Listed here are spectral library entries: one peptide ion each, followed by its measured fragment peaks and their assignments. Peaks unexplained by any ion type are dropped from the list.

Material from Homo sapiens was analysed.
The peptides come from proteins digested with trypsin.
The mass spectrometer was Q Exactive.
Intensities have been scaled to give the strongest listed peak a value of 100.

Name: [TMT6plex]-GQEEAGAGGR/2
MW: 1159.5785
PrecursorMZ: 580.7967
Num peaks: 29
112.086 57 imm. R-NH3
157.108 12 y(1)-H2O
158.092 79 y(1)-NH3
175.119 90 y(1)
215.113 29 y(2)-NH3
230.169 84 intact tag
258.108 16 internal QE
259.091 11 internal EE
259.196 12 a(1)
272.135 41 y(3)-NH3
287.191 27 b(1)
289.162 12 y(3)
343.171 15 y(4)-NH3
387.254 25 a(2)
415.250 40 b(2)
417.221 13 y(5)
488.256 72 y(6)
516.299 33 a(3)
544.294 61 b(3)
571.789 12 p-H2O++
617.300 31 y(7)
645.341 35 a(4)
673.333 100 b(4)
716.379 15 a(5)
744.374 36 b(5)
801.394 78 b(6)
844.432 28 a(7)
872.431 21 b(7)
929.453 18 b(8)
Match confidence: secure

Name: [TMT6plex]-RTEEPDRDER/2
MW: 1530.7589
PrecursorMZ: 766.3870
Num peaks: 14
112.087 20 imm. R-NH3
158.092 19 y(1)-NH3
175.119 88 y(1)
230.171 36 intact tag
304.160 100 y(2)
419.189 29 y(3)
575.288 22 y(4)
614.813 26 b(8)++
616.362 30 b(3)
670.812 24 b(9)-NH3++
717.409 20 a(4)
728.375 26 b(4)-NH3
745.403 49 b(4)
957.482 55 b(6)
Match confidence: secure

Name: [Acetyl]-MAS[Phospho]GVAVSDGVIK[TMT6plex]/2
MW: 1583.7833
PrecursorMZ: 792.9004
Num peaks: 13
174.058 26 b(1)
230.169 100 intact tag
314.116 21 b(3)-H3PO4
371.137 66 b(4)-H3PO4
376.274 86 y(1)
470.206 30 b(5)-H3PO4
489.358 50 y(2)
541.245 12 b(6)-H3PO4
568.183 12 b(5)
645.447 38 y(4)
760.475 10 y(5)
847.503 36 y(6)
946.573 22 y(7)
Match confidence: secure

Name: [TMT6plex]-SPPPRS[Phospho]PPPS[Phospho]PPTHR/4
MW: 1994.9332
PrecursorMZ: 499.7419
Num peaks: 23
110.071 73 imm. H
112.087 25 imm. R-NH3
158.092 19 y(1)-NH3
175.119 85 y(1)
230.170 64 intact tag
239.114 11 internal TH
289.207 14 a(1)
295.151 12 y(2)-NH3
312.178 12 y(2)
317.202 56 b(1)
338.680 10 y(6)-H3PO4++
382.734 27 b(5)++
413.226 27 y(3)
414.256 12 b(2)
417.245 69 b(6)-H3PO4++
465.771 70 b(7)-H3PO4++
466.234 25 b(6)++
492.267 16 y(4)-H2O
493.254 12 y(4)-NH3
510.278 100 y(4)
514.300 12 b(8)-H3PO4++
773.407 13 y(7)-H3PO4
833.485 9 b(6)-H3PO4
Match confidence: secure